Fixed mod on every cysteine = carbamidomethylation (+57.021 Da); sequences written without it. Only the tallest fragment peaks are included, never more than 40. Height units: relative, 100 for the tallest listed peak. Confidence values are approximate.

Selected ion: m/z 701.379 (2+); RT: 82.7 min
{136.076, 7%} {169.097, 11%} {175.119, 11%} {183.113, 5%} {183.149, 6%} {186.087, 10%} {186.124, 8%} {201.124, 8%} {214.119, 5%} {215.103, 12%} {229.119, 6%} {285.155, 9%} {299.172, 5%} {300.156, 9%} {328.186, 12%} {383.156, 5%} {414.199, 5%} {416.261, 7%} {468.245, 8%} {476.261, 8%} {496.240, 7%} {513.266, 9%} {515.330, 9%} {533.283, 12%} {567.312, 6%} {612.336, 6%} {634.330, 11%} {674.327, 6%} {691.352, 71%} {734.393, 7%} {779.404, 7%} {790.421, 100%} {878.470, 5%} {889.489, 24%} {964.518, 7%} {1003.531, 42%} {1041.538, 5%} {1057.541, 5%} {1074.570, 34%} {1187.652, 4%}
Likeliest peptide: VDIANVVGTGPFGR
P(correct): 0.99
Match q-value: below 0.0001; Protein match: Dihydrolipoamide acetyltransferase component of pyruvate dehydrogenase complex (KK1_008291, A0A151TPZ6); Protein positions: 184-197; Species: Cajanus cajan; Stretches of unproven order: V1-D2, P11-G13
Fragment annotation: 175.12 (y1+) | 476.26 (y4+) | 533.28 (y5+) | 634.33 (y6+) | 691.35 (y7+) | 790.42 (y8+) | 889.49 (y9+) | 1003.53 (y10+) | 1074.57 (y11+) | 1187.65 (y12+) | 215.10 (b2+) | 328.19 (b3+) | 513.27 (b5+) | 612.34 (b6+) | 674.33 (y7-NH3+) | 1057.54 (y11-NH3+) | 496.24 (b5-NH3+) | 186.09 (internal AN) | 186.12 (internal NV-CO) | 201.12 (internal DI-CO) | 214.12 (internal NV) | 229.12 (internal DI) | 285.16 (internal ANV) | 299.17 (internal IAN) | 300.16 (internal DIA) | 414.20 (internal DIAN)

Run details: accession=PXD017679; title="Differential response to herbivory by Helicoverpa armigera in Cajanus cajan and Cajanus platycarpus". In terms of species, the sample is from Cajanus cajan. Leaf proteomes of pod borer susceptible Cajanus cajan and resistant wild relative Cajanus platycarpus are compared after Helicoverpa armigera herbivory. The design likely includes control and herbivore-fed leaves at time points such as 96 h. Recorded for this sample: material: leaf. For digestion, trypsin was used. Run on Q Exactive HF.